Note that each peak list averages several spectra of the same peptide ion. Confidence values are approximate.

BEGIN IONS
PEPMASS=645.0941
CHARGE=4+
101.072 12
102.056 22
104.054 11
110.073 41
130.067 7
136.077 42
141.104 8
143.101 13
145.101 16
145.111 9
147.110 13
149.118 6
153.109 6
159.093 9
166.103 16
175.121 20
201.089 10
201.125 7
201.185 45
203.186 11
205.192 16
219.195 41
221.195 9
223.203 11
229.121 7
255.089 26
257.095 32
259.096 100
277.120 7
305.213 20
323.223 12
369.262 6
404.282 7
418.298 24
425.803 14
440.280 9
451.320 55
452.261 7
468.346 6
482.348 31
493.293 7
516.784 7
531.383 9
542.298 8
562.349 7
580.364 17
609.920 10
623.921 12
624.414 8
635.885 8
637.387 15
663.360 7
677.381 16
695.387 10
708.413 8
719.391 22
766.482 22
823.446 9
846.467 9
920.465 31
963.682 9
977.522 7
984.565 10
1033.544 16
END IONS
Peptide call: [iTRAQ8plex]-TSPEIAEAIFEVAGYDEK[iTRAQ8plex]
Probability: 90%
Lower-ranked matches: none found
Chemical formula: C102[13C]14H181N25[15N]2O38; Bond coverage: 5 of 17; Species: Escherichia coli; Order taken from the database: T1-S2, P3-E4, I5-Y15
Annotation:
y_1: 451.320
imm Y: 136.077
imm E: 102.056
b_4: 719.391
cleaved tag: 305.213
y_2: 580.364
y_3-H2O: 677.381
y_3: 695.387
b_2: 493.293
a_3: 562.349

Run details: Sample organism: Escherichia coli. The experiment used HCD for fragmentation.